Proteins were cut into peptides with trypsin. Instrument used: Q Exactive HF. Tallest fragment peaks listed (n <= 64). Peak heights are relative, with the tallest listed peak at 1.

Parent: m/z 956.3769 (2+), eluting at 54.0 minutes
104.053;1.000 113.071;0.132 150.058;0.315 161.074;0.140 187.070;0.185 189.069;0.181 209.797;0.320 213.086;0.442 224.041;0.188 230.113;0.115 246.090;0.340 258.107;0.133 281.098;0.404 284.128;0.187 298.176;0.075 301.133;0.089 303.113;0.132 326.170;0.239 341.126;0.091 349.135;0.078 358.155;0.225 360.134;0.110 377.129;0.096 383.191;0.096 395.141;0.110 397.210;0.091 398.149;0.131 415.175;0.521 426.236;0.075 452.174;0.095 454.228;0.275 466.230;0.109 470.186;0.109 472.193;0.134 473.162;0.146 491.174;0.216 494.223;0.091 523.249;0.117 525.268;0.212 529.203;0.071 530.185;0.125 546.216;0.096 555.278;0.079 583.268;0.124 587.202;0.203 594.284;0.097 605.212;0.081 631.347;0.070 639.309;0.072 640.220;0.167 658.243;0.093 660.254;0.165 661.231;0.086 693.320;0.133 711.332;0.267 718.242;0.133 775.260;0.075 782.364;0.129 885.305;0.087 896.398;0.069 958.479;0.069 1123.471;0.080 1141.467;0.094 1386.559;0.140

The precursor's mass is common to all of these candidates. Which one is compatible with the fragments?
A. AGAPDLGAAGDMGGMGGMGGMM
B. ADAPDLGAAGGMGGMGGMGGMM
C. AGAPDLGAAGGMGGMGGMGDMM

B. Ion types: b and y; matched: 8 for A, 13 for B and 3 for C.

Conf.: 99%
Fragment ions: 104.053 = immonium M, 281.098 = y2, 246.090 = internal-GGM, 150.058 = y1, 454.228 = internal-PDLGA, 711.332 = b8, 326.170 = internal-PDL, 525.268 = internal-PDLGAA, 187.070 = b2, 640.220 = y7, 1386.559 = b17, 693.320 = b8-18, 258.107 = b3, 303.113 = internal-GGMG, 782.364 = b9, 583.268 = b6, 230.113 = a3, 395.141 = y4, 470.186 = b5, 383.191 = internal-PDLG, 377.129 = y4-18, 452.174 = b5-18, 885.305 = y10, 1123.471 = b14-18, 555.278 = a6, 896.398 = b11